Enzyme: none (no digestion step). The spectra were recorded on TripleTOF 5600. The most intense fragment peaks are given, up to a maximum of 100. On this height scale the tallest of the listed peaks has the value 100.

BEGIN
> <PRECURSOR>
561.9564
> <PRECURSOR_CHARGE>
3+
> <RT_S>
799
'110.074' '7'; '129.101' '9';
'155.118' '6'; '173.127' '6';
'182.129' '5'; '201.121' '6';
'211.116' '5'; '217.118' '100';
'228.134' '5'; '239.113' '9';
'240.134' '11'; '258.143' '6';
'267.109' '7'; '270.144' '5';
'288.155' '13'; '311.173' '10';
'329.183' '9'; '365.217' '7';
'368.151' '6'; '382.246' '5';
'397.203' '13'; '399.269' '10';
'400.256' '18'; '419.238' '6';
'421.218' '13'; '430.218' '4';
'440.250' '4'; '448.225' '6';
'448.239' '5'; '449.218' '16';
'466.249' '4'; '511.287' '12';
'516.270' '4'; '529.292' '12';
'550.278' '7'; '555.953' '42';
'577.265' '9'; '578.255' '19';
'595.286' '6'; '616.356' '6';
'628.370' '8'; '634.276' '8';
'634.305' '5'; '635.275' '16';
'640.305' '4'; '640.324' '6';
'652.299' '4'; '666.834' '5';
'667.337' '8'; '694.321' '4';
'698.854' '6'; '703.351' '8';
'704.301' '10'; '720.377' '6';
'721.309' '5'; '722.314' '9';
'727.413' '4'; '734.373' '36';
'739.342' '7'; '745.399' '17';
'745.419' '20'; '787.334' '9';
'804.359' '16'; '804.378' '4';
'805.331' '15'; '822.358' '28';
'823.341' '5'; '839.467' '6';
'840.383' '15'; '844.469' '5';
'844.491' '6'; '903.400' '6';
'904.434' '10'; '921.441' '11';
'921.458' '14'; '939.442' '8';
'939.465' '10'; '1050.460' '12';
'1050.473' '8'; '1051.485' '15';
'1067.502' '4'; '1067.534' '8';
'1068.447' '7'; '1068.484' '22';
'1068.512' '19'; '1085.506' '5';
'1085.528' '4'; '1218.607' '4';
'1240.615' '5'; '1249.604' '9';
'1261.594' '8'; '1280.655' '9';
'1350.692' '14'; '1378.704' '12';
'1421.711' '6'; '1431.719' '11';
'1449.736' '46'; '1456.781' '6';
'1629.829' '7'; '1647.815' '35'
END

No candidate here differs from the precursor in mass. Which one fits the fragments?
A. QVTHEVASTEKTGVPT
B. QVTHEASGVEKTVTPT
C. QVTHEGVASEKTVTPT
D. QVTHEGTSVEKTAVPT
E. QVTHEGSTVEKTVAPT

Answer: E (QVTHEGSTVEKTVAPT).

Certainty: firm
Annotation: 217.118 (y2), 1449.736 (b14-H2O), 555.953 (p-H2O+++), 734.373 (b14++), 822.358 (b8-H2O), 1068.484 (b10), 745.419 (y7), 578.255 (b5-NH3), 400.256 (internal-KTVA), 635.275 (b6-NH3), 449.218 (b4-NH3), 840.383 (b8), 1051.485 (b10-NH3), 288.155 (y3), 1378.704 (b13-H2O), 921.441 (b9-H2O), 240.134 (internal-EK-H2O), 311.173 (b3-H2O), 1280.655 (b12-NH3), 329.183 (b3), 239.113 (internal-TH), 577.265 (b5-H2O), 722.314 (b7-NH3), 939.442 (b9), 1050.473 (b10-H2O), 739.342 (b7), 110.074 (imm(H)), 267.109 (internal-HE), 616.356 (y6), 720.377 (y14-NH3++), 448.225 (b4-H2O), 173.127 (internal-VT-CO), 201.121 (internal-VT), 258.143 (internal-EK), 1456.781 (y14), 640.324 (b12-H2O++), 698.854 (b13++), 368.151 (internal-THE), 595.286 (b5), 634.305 (b6-H2O), 270.144 (y3-H2O), 721.309 (b7-H2O), 211.116 (b2-NH3), 844.469 (y8), 228.134 (b2), 823.341 (b8-NH3), 727.413 (y7-H2O), 466.249 (b4), 1218.607 (y12), 652.299 (b6)